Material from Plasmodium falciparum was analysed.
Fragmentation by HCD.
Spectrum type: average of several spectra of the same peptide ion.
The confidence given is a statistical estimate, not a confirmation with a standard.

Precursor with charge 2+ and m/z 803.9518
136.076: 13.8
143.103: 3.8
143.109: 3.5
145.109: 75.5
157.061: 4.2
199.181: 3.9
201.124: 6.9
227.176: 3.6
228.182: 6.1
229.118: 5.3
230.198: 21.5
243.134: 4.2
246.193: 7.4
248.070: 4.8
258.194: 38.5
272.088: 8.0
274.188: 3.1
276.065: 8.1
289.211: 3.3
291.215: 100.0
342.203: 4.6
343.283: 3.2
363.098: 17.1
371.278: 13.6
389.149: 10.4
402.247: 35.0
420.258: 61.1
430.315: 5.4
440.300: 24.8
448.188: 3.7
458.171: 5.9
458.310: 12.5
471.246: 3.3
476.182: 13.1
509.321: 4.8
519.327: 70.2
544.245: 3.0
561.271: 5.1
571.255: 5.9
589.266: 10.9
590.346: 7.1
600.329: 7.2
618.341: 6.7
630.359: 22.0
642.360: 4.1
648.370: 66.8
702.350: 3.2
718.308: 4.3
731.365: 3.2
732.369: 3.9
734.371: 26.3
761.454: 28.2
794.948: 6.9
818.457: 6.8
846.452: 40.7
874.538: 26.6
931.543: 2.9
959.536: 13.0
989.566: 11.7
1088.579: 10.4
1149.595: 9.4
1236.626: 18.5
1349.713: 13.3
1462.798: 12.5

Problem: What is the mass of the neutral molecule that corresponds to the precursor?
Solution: 1605.889 Da. Working: subtract the proton mass 1.00728 from the m/z, then multiply by 2.

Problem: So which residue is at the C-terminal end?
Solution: Lysine (K)

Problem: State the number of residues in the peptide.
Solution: 11 residues long.

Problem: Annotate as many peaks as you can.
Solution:
mz,ion
291.215,y1
420.258,y2
519.327,y3
648.370,y4
761.454,y5
874.538,y6
989.566,y7
1149.595,y8
1236.626,y9
1349.713,y10
258.194,b1
371.278,b2
458.310,b3
618.341,b4
846.452,b6
959.536,b7
1088.579,b8
274.188,y1-NH3
402.247,y2-H2O
630.359,y4-H2O
440.300,b3-H2O
600.329,b4-H2O
230.198,a1
343.283,a2
430.315,a3
590.346,a4
818.457,a6
931.543,a7
794.948,p-H2O(2+)
199.181,internal LI-CO
201.124,internal LS
227.176,internal LI
229.118,internal DL
243.134,internal IE
248.070,internal SC[Carbamidomethyl]
276.065,internal C[Carbamidomethyl]D
342.203,internal DLI
363.098,internal SC[Carbamidomethyl]D
389.149,internal C[Carbamidomethyl]DL
471.246,internal DLIE
476.182,internal LSC[Carbamidomethyl]D
145.109,intact tag

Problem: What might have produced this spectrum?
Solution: [iTRAQ4plex]-LLSC[Carbamidomethyl]DLIEVEK[iTRAQ4plex], probability 0.99

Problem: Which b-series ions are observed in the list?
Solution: b1, b2, b3, b4, b6, b7 and b8.

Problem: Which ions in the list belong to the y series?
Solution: y1, y2, y3, y4, y5, y6, y7, y8, y9 and y10.

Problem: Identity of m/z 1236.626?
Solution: m/z: 1236.626 | Ion: y9 | Description: the last 9 residues (SCDLIEVEK), charge 1+